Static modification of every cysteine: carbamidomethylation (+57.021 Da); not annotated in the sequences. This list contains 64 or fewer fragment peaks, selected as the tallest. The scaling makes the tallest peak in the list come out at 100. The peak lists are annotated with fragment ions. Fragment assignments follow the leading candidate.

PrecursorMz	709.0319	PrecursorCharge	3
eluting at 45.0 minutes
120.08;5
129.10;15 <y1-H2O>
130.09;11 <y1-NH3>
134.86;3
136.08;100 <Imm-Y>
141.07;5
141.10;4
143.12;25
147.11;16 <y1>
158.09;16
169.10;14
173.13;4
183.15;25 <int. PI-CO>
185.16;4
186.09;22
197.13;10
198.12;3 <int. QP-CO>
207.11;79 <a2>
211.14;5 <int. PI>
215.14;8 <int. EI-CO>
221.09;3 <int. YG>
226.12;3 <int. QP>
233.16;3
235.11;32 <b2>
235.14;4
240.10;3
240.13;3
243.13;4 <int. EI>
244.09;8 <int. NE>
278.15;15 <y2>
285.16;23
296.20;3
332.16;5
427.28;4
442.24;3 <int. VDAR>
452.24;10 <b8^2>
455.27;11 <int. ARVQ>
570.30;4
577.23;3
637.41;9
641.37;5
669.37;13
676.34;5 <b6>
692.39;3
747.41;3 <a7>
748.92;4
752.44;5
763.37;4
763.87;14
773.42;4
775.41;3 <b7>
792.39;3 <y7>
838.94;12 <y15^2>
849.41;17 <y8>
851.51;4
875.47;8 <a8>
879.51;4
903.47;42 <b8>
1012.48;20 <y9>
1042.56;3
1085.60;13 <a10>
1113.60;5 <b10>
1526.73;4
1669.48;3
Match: AYVDARVQPIYGGTNEIMK
Estimated probability: 99%
Also possible: none
Mods: none
Formula: C94H149N25O29S
Precursor mass error: +3.1 ppm
Explained intensity: 66%
Taxon: Mus musculus
Measured neutral mass: 2124.074 Da
Order taken from the database: A1-Y2, V3-D4, A5-R6, P9-I10, G13-I17

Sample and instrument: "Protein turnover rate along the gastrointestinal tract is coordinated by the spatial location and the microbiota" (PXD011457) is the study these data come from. Organism: Mus musculus. Sample details: treatment: germ-free. The digesting enzyme was trypsin. Peptides were fragmented with HCD.